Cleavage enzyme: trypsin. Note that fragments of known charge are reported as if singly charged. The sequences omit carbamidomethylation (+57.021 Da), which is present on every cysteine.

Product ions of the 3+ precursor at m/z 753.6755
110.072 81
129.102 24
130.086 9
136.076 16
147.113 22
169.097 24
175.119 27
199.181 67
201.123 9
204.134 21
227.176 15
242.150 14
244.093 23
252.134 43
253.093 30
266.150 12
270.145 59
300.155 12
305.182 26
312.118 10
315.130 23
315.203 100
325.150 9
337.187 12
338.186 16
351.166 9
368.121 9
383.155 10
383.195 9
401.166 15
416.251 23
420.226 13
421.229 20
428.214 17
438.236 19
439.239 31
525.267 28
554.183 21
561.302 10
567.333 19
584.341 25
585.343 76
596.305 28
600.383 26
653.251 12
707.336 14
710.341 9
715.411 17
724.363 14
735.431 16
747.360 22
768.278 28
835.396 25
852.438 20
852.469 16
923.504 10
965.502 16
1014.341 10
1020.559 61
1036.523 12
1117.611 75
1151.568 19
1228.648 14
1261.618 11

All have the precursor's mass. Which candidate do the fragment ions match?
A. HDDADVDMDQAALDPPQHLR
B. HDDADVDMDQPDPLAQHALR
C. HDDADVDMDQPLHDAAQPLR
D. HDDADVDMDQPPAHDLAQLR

Answer D: HDDADVDMDQPPAHDLAQLR.

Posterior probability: 0.99
Peak assignments:
110.072	imm. H
1117.611	y10
1020.559	y9
253.093	b2
768.278	b7
175.119	y1
600.383	y5
554.183	b5
428.214	internal-DLAQ
715.411	y6
852.469	y7
401.166	internal-DADV
1228.648	y11-NH3
300.155	internal-DLA
653.251	b6
266.150	internal-PPA
1014.341	b9
923.504	y8
368.121	b3